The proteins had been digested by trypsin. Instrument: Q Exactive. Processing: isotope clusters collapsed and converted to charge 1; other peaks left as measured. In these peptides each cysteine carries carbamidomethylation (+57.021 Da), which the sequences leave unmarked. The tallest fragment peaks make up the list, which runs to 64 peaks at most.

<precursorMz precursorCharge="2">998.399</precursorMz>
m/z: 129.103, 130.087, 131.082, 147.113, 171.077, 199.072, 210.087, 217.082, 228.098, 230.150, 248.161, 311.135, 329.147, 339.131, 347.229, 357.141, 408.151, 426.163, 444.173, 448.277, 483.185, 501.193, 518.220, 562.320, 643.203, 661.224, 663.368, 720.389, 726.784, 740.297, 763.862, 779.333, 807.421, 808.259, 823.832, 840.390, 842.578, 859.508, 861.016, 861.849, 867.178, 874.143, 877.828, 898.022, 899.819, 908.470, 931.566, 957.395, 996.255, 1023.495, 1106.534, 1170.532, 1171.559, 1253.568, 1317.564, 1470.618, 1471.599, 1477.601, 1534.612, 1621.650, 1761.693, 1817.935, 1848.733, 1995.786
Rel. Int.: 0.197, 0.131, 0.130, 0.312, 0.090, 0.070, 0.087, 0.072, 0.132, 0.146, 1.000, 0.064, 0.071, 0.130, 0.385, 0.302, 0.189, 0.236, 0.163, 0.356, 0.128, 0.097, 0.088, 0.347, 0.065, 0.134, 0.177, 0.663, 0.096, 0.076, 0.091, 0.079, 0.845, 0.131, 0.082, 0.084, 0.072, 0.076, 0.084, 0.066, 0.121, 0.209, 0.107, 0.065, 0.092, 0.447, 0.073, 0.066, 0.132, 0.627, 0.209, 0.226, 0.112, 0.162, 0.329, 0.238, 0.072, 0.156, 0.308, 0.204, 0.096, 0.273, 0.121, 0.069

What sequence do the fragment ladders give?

The precursor m/z of 998.399 at charge 2+ translates to a neutral mass of 1994.783 Da.

y series, read from the C-terminus, beginning at water plus a proton (19.018):
y1 147.113: +128.095 = K
y2 248.161: +101.048 = T
y3 347.229: +99.068 = V
y4 448.277: +101.048 = T
y5 562.320: +114.043 = N
y6 663.368: +101.048 = T
y7 720.389: +57.021 = G
y8 807.421: +87.032 = S
y9 908.470: +101.049 = T
y10 1023.495: +115.025 = D
y11 1170.532: +147.037 = M(+15.99)
y12 1317.564: +147.032 = M(+15.99)
y13 1477.601: +160.037 = C(+57.02)
y14 1534.612: +57.011 = G
y15 1621.650: +87.038 = S
Whole peptide (MH+) minus the last y ion: 374.14 = unidentified residues

Together the steps give (374.14 Da)SGCM(+15.99)M(+15.99)DTSGTNTVTK, with each open stretch written as its mass.

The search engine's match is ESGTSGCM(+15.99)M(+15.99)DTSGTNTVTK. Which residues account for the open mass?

Gap 374.14 -> ESGT (374.144)
Total: 1994.787 Da calculated, 1994.783 Da from the precursor.

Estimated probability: 99%
Peak assignments:
248.161  y2
807.421  y8
720.389  y7
1023.495  y10
908.470  y9
347.229  y3
448.277  y4
562.320  y5
1317.564  y12
147.113  y1
1534.612  y14
357.141  b4-H2O
1470.618  y14-CH4SO
1170.532  y11
1106.534  y11-CH4SO
1621.650  y15
129.103  y1-H2O
663.368  y6
444.173  b5-H2O
1253.568  y12-CH4SO
1477.601  y13
230.150  y2-H2O
661.224  b7-H2O
130.087  y1-NH3
808.259  b8-H2O
1848.733  y18-H2O
501.193  b6-H2O
217.082  b2
199.072  b2-H2O
1995.786  parent
861.849  y16++